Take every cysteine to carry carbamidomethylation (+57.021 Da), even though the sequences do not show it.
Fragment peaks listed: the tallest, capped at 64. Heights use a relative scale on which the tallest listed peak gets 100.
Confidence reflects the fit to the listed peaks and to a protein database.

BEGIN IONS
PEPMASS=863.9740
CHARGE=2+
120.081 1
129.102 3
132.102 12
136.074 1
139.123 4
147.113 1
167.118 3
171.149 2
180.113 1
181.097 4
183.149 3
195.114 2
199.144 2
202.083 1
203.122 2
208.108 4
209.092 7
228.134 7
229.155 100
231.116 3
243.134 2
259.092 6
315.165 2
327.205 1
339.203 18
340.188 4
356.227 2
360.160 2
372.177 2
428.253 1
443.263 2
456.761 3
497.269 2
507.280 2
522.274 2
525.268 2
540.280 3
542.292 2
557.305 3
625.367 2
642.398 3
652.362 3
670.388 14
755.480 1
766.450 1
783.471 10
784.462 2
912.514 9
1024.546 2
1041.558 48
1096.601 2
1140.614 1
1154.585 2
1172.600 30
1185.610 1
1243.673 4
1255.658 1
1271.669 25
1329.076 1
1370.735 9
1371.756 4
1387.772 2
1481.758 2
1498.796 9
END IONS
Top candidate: KGGISNILEEMVVQPL [near certain]
Modifications: none
Molecular formula: C76H131N19O24S
Calculated mass: 1725.9335 Da
Precursor mass error: -0.0 ppm
Source protein: T-complex protein 1 subunit delta (Cct4, P80315)
Residues whose order the peaks leave open: K1-I4
Peak assignments:
y1 132.102
y2 229.155
b4 356.227
b5 443.263
b6 557.305
b7 670.388
b8 783.471
b9 912.514
b9^2+ 456.761
b10 1041.558
b11 1172.600
b12 1271.669
b13 1370.735
b14 1498.796
y3-NH3 340.188
b4-NH3 339.203
b6-NH3 540.280
b8-NH3 766.450
b11-H2O 1154.585
b14-NH3 1481.758
a7 642.398
a8 755.480
a12 1243.673
int(VV-CO) 171.149
int(VV) 199.144
int(SN) 202.083
int(MV-CO) 203.122
int(NI) 228.134
int(MV) 231.116
int(LE) 243.134
int(EE) 259.092
int(ISN) 315.165
int(VVQ) 327.205
int(EMV) 360.160
int(LEE) 372.177
int(ISNI) 428.253

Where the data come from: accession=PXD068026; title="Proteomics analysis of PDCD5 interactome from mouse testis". The sample comes from Mus musculus. Experimental condition: material: testis; genotype: wild type; extract: PDCD5 immunoprecipitate. Enzyme: trypsin. Instrument for these spectra: Q Exactive Plus. The peak lists were processed by MaxQuant, which moves fragments of known charge to their 1+ m/z.